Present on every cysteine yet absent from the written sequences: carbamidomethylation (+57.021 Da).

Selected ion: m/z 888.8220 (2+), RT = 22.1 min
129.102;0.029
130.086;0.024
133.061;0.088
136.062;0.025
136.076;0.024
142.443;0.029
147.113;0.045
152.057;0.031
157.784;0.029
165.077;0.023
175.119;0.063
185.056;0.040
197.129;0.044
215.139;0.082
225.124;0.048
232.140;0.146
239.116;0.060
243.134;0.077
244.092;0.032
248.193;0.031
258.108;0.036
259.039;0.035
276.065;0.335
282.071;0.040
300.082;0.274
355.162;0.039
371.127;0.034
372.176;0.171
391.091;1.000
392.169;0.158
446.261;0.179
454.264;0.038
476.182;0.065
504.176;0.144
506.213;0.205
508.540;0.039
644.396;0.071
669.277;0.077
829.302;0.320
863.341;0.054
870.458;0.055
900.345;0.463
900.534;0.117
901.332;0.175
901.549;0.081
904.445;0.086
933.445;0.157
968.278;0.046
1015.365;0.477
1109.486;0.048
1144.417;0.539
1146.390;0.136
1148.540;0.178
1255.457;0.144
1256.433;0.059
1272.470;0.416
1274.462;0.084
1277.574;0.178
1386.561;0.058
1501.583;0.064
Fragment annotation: 136.076 = Y immonium; 175.119 = y(1); 232.140 = y(2); 258.108 = int. QE; 276.065 = b(2); 391.091 = b(3); 392.169 = y(3); 476.182 = a(4); 504.176 = b(4); 506.213 = y(4); 669.277 = y(5); 829.302 = y(6); 900.345 = y(7); 1015.365 = y(8); 1144.417 = y(9); 1272.470 = y(10)
Possible peptides:
#1 DCDLQEDACYNCGR selected as M+1 (90%)
Elemental formula: C67H102N22O29S3; Matched intensity: 57%; Order not shown by the fragments: D1-C2

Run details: The biological material was derived from Homo sapiens. Fragmentation by HCD.